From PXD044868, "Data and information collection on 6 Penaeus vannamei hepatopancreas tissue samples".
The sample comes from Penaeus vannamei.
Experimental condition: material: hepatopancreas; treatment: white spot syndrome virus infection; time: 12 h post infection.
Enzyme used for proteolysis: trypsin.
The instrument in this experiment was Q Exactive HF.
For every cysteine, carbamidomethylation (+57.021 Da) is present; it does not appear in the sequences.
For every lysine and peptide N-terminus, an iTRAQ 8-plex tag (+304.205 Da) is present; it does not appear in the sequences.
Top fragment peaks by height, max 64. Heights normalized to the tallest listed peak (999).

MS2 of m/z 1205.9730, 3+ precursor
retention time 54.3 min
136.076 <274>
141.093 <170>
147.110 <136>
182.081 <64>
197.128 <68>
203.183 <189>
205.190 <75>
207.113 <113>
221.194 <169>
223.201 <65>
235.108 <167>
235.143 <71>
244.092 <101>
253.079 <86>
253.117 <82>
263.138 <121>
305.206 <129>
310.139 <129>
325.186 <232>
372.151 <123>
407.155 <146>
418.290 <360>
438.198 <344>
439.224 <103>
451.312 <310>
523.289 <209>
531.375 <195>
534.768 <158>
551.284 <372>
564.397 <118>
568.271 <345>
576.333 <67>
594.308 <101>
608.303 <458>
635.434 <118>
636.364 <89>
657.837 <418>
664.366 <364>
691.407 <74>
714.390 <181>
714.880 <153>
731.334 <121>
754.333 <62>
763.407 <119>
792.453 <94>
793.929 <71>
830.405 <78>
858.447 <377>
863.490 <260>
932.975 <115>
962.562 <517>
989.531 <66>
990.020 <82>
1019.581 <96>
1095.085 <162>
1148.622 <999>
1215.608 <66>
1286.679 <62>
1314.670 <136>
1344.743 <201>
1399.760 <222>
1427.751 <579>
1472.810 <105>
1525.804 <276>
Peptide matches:
#1 RDTGNYGFVLPPDQIIPTGEETFEALK	0.99
Mods: only the fixed ones; Formula: C150[13C]14H255N39[15N]2O50; Calculated monoisotopic mass: 3614.9082 Da; Error: -3.0 ppm; Share of listed intensity explained: 43%; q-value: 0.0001; Source protein: Carboxypeptidase B (C7M84_024973, A0A3R7SYN4); Protein positions: 190-216; Precursor neutral mass: 3614.897 Da
Annotation:
imm(Y): 136.076
internal PPD: 310.139
internal PPDQ: 438.198
y1: 451.312
b7 2+: 534.768
internal PPDQI: 551.284
y2: 564.397
b2: 576.333
b8 2+: 608.303
y3: 635.434
b9 2+: 657.837
y9 2+: 664.366
b10 2+: 714.390
y10 2+: 714.880
y11 2+: 763.407
b14 2+: 932.975
b15 2+: 989.531
y17 2+: 1095.085
b8: 1215.608
a9: 1286.679
b9: 1314.670
a10: 1399.760
b10: 1427.751
y11: 1525.804